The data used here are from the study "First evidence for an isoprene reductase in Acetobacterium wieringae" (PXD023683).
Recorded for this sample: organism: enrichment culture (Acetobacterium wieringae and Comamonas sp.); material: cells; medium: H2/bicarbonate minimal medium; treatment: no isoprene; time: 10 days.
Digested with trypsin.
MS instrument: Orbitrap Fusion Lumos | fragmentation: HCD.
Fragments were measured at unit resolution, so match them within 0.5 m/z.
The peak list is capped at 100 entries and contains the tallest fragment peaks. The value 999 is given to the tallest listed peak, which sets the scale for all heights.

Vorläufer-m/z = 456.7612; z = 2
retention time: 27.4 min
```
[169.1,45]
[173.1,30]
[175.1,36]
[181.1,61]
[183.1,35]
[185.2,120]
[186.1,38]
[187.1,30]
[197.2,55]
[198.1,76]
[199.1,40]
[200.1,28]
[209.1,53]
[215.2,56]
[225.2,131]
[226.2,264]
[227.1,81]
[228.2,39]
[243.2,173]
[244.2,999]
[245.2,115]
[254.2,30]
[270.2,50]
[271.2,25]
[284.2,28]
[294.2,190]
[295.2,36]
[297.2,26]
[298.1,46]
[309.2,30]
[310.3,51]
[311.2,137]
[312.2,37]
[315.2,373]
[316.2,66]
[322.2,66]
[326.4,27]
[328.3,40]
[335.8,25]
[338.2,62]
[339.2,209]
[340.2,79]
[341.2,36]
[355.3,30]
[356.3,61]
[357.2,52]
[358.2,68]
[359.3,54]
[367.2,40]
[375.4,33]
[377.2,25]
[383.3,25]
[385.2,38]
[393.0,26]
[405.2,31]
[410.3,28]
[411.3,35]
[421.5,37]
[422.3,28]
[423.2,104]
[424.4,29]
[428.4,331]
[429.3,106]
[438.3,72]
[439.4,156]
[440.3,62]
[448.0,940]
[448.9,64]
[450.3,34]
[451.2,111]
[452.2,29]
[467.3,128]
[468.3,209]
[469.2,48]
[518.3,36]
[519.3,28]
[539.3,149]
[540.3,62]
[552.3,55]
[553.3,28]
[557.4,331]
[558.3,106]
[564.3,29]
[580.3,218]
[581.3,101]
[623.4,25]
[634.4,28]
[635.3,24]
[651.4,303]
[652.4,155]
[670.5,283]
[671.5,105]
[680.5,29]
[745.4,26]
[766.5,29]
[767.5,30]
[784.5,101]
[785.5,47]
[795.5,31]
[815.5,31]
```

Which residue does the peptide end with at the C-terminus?
K, that is, lysine.

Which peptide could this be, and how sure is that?
QNLELAPK (99%)

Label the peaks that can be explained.
244.2 (y2); 448.0 (parent-H2O 2+); 315.2 (y3); 428.4 (y4); 557.4 (y5); 651.4 (b6-H2O); 670.5 (y6); 226.2 (b2-NH3 or y2-H2O); 580.3 (b5-H2O); 468.3 (b4-NH3); 339.2 (b3-NH3); 243.2 (b2); 539.3 (y5-H2O); 225.2 (b2-H2O); 467.3 (b4-H2O); 429.3 (y4 iso1); 558.3 (y5 iso1); 671.5 (y6 iso1); 784.5 (y7); 338.2 (b3-H2O); 356.3 (b3); 215.2 (a2); 469.2 (b4-NH3 iso1); 785.5 (y7 iso1); 328.3 (a3); 411.3 (y4-NH3); 767.5 (y7-NH3); 297.2 (y3-H2O)

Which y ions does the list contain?
y2, y3, y4, y5, y6 and y7.

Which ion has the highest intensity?
At m/z 244.2: y2, corresponding to the last 2 residues (PK), charge 1+.

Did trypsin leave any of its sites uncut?
No missed sites.

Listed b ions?
b2 and b3.